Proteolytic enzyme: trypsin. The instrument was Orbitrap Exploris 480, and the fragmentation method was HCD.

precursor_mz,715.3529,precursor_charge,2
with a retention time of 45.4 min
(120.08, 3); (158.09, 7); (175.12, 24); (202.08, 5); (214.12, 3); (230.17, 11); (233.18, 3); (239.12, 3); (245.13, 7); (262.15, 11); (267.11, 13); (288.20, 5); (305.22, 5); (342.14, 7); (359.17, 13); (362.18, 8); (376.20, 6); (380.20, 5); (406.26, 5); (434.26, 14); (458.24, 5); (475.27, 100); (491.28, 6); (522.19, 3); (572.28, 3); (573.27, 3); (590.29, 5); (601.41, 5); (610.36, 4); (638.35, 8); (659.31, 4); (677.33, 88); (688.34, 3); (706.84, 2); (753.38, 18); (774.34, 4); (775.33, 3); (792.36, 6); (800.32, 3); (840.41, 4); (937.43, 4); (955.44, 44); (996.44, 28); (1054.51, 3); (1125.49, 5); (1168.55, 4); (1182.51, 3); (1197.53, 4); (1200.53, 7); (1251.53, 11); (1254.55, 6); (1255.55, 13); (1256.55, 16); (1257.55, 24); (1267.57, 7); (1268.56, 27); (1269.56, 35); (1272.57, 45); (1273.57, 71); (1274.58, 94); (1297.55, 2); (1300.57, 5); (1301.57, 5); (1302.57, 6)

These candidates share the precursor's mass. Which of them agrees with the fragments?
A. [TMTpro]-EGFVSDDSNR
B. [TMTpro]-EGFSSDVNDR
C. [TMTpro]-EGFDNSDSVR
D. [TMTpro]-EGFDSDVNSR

D

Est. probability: 99%
Annotation:
  120.08 imm F
  158.09 y1-17
  175.12 y1
  202.08 internal-NS
  214.12 internal-VN
  245.13 y2-17
  262.15 y2
  305.22 cleaved tag
  359.17 y3-17
  376.20 y3
  406.26 a1
  434.26 b1
  458.24 y4-17
  475.27 y4
  491.28 b2
  572.28 y5-18
  573.27 y5-17
  590.29 y5
  610.36 a3
  638.35 b3
  659.31 y6-18
  677.33 y6
  706.84 parent-17(2+)
  753.38 b4
  774.34 y7-18
  775.33 y7-17
  792.36 y7
  840.41 b5
  937.43 b6-18
  955.44 b6
  996.44 y9
  1054.51 b7
  1168.55 b8